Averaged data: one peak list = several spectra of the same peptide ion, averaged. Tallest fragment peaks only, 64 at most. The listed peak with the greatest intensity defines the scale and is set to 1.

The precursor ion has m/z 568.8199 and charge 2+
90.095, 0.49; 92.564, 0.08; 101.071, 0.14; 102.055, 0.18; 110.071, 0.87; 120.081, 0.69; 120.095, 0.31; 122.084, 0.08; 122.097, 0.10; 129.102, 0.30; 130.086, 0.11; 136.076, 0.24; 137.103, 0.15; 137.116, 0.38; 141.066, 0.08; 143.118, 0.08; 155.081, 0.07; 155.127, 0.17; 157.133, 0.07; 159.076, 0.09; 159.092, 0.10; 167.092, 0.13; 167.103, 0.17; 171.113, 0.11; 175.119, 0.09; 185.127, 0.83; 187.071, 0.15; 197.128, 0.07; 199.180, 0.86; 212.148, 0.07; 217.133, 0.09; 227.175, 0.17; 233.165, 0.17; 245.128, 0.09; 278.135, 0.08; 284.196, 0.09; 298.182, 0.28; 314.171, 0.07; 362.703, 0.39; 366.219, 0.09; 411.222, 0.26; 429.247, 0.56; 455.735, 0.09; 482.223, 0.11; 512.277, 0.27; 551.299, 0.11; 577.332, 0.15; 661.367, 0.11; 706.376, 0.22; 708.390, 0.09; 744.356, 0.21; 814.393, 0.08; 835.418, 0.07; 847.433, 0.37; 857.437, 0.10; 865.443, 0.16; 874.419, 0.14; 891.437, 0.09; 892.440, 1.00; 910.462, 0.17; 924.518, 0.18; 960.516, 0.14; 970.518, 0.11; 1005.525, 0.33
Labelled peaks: y1 +R[+10.0083] (185.127) | y3 +PF (429.247) | y4++ +R[+10.0083] (298.182) | y5++ +E (362.703) | y7 +GE (910.462) | y7++ (455.735) | y8++ +L (512.277) | b2 +LL (227.175) | b3 +G (284.196) | b6 +EER[+10.0083] (708.390) | a2 (199.180) | int(LG-CO) (143.118) | int(GE-CO) (159.076) | int(LG) (171.113) | int(GE) (187.071) | int(PF-CO) (217.133) | int(PF) (245.128) | int(GEER[+10.0083]) (482.223) | immonium E (102.055) | immonium F (120.081)
Candidate sequences: {"LLGEER[+10.0083]PFR[+10.0083]": 0.99}
Modifications: a heavy SILAC label on R6 and a heavy SILAC label on R9
Formula: C38[13C]12H81N7[15N]8O14
Theoretical neutral mass: 1135.6253 Da
Matched intensity: 39%
Source protein: Septum site-determining protein MinD (minD, P0AEZ3)
Location: 246-254
Organism: Escherichia coli

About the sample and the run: This sample is of Escherichia coli origin. Peptides were fragmented with HCD.